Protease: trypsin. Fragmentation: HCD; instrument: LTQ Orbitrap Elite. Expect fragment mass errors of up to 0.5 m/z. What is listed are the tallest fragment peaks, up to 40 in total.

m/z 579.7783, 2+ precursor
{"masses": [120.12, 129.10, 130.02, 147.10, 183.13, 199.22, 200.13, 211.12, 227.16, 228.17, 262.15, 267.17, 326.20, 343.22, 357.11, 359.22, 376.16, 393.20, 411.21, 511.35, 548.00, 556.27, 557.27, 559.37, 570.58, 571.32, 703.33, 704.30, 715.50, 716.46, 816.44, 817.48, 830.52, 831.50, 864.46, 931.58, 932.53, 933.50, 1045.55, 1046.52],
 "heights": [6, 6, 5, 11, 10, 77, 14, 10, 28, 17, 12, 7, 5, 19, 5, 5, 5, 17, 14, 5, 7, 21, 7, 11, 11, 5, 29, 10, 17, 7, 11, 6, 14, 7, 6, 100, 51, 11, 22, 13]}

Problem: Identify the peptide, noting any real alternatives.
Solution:
- LNDLFYMDK, probability 0.99

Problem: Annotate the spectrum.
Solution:
147.10,y1
262.15,y2
393.20,y3
556.27,y4
703.33,y5
816.44,y6
931.58,y7
1045.55,y8
228.17,b2
343.22,b3
129.10,y1-H2O
376.16,y3-NH3
211.12,b2-NH3
326.20,b3-NH3
570.58,p-H2O^2
120.12,immonium F
557.27,y4+i
704.30,y5+i
817.48,y6+i
932.53,y7+i
1046.52,y8+i

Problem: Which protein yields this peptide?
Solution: Propeptide PepSY amd peptidase M4 (Ccel_1339, B8I195, Ruminiclostridium cellulolyticum), residues 597 to 605.

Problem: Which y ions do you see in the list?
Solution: y1, y2, y3, y4, y5, y6, y7 and y8.

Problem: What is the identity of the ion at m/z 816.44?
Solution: m/z 816.44 is assigned as y6, that is, the last 6 residues (LFYMDK), charge 1+.